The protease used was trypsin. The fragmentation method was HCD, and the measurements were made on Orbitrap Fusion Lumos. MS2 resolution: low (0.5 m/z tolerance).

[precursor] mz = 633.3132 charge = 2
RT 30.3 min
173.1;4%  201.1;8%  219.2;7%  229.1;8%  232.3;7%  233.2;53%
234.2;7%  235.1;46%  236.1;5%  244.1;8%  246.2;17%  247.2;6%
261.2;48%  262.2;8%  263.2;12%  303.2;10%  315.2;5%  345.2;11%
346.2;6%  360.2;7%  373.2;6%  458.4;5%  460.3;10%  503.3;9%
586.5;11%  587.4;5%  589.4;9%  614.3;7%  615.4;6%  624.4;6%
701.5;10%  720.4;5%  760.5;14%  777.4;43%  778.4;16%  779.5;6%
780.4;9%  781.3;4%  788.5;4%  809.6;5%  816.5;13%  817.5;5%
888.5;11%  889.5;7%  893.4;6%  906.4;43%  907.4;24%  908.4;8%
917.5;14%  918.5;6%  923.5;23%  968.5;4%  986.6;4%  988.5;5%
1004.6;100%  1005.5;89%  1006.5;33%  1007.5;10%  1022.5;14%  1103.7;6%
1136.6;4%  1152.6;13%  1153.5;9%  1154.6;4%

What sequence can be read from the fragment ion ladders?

Precursor m/z 633.3132 at 2+ works out to 1264.612 Da neutral mass.

From a start of water plus a proton (19.018), the y ions read from the C-terminal end:
y? 346.2: +327.2 = a gap (residues unknown)
y? 460.3: +114.1 = N
y? 589.4: +129.1 = E
y? 720.4: +131.0 = M
y? 777.4: +57.0 = G
y? 906.4: +129.0 = E
y? 1005.5: +99.1 = V
y? 1152.6: +147.1 = F
Subtract the last y ion from the whole peptide (MH+): 113.0 = L/I

Series: b; read from: N-terminus; start: a proton (1.007):
b2 261.2: +260.2 = tentatively E + M, or F + L/I, or L/I + M(+15.99), or P + Y, order unknown
b3 360.2: +99.0 = V

What the steps support is LFVEGMEN<327.2>; they leave the rest open. Each L may be isoleucine.

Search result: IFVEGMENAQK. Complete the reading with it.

327.2 = AQK (calculated 327.191)
Total: 1264.612 Da calculated, 1264.612 Da from the precursor.

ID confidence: high
Peak labels: [(346.2, "y3"), (460.3, "y4"), (589.4, "y5"), (720.4, "y6"), (777.4, "y7"), (906.4, "y8"), (1005.5, "y9"), (503.3, "y9++"), (1152.6, "y10"), (261.2, "b2"), (360.2, "b3"), (760.5, "y7-NH3"), (888.5, "y8-H2O"), (988.5, "y9-NH3"), (788.5, "b7-H2O"), (233.2, "a2"), (624.4, "parent-H2O++"), (778.4, "y7 M+1"), (907.4, "y8 M+1"), (1006.5, "y9 M+1"), (1153.5, "y10 M+1")]